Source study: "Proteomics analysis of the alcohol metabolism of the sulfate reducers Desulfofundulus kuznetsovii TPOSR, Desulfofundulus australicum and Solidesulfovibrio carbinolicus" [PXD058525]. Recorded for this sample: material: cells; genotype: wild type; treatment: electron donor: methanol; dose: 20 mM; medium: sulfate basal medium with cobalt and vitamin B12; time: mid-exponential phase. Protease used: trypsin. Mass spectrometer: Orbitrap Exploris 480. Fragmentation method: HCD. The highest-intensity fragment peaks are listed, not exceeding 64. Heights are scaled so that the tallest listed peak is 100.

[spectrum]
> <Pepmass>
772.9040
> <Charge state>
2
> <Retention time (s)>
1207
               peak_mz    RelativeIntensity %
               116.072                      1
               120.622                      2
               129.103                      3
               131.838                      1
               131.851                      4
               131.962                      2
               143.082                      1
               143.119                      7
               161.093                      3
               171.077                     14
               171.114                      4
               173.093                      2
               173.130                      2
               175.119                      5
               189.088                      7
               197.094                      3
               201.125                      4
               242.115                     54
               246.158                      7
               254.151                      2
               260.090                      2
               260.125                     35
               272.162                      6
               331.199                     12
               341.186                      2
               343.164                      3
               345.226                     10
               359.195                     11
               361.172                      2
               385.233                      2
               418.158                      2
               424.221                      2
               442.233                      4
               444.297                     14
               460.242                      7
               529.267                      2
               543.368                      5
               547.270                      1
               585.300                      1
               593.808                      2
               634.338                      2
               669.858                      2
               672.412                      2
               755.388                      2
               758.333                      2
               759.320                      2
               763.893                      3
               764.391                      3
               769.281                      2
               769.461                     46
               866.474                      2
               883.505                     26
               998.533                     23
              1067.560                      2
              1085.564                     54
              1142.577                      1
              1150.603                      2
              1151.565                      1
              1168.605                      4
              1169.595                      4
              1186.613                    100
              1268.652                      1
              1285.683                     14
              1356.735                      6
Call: STAVTSDNPEVVVAR (confidence 99%)
Modifications: none
Mass error: +6.0 ppm
Share of listed intensity explained: 93%
Bonds covered: 13 of 14
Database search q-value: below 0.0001
Source protein: UDP-N-acetylmuramate--L-alanine ligase (murC, A0A4P6HQM8)
Residues: 71-85
Observed mass: 1543.793 Da
Fragment assignments:
  175.119 y1
  246.158 y2
  345.226 y3
  444.297 y4
  543.368 y5
  672.412 y6
  769.461 y7
  385.233 y7 2+
  883.505 y8
  998.533 y9
  1085.564 y10
  1186.613 y11
  593.808 y11 2+
  1285.683 y12
  189.088 b2
  260.125 b3
  359.195 b4
  460.242 b5
  547.270 b6
  866.474 y8-NH3
  1067.560 y10-H2O
  1168.605 y11-H2O
  1169.595 y11-NH3
  585.300 y11-NH3 2+
  1268.652 y12-NH3
  634.338 y12-H2O 2+
  669.858 y13-H2O 2+
  171.077 b2-H2O
  242.115 b3-H2O
  341.186 b4-H2O
  442.233 b5-H2O
  529.267 b6-H2O
  758.333 b8-H2O
  759.320 b8-NH3
  161.093 a2
  331.199 a4
  763.893 precursor-H2O 2+
  764.391 precursor-NH3 2+
  143.119 int AV-CO
  171.114 int AV
  173.093 int TA
  173.130 int VT-CO
  201.125 int VT
  254.151 int TAV-H2O
  272.162 int TAV
  418.158 int TSDN